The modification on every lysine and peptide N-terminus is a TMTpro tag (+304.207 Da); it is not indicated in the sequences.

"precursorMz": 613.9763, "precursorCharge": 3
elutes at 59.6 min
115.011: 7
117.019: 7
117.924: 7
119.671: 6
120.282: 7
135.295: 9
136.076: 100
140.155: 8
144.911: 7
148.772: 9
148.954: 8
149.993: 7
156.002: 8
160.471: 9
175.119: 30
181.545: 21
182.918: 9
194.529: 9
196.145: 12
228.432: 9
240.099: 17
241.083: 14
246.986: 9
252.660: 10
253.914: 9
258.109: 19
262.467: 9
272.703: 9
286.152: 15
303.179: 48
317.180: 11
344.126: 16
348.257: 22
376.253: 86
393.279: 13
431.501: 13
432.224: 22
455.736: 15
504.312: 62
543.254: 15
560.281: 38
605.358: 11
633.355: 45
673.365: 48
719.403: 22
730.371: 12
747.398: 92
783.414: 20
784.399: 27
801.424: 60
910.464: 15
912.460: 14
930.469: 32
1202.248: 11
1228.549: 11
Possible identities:
1. AQENYEQLQEQR (99%)
Modifications: only the fixed ones | Formula: C71[13C]7H123N21[15N]2O28 | Mass error: -0.7 ppm | Matched intensity: 74% | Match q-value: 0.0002 | Organism: Mus musculus | Observed mass: 1838.907 Da | Order taken from the database: none
Fragment annotation:
imm. Y 136.076
b4 747.398
b1 376.253
b2 504.312
y6 801.424
y5 673.365
y2 303.179
b3 633.355
y4 560.281
y7 930.469
y1 175.119
y6-NH3 784.399
a1 348.257
y3 432.224
a4 719.403
y6-H2O 783.414
QE internal 258.109
QE-H2O internal 240.099
y2-NH3 286.152
b5 910.464
y4-NH3 543.254
y7-H2O 912.460
b4-NH3 730.371
a3 605.358

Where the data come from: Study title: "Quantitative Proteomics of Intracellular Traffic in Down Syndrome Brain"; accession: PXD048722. In terms of species, the sample is from Mus musculus. Cortex synaptic (Triton-insoluble) fraction; urea/thiourea extraction, barocycler trypsin digestion, TMTpro 16plex labelling, high-pH reversed-phase fractionation with concatenation; nanoLC C18 on Orbitrap Eclipse with FAIMS (CV -45/-60/-75), HCD MS2. Sample conditions: strain: Ts65Dn x B6C3F1 offspring; material: cerebral cortex synaptic fraction; extract: Triton-insoluble synaptic fraction. Digestion enzyme: trypsin.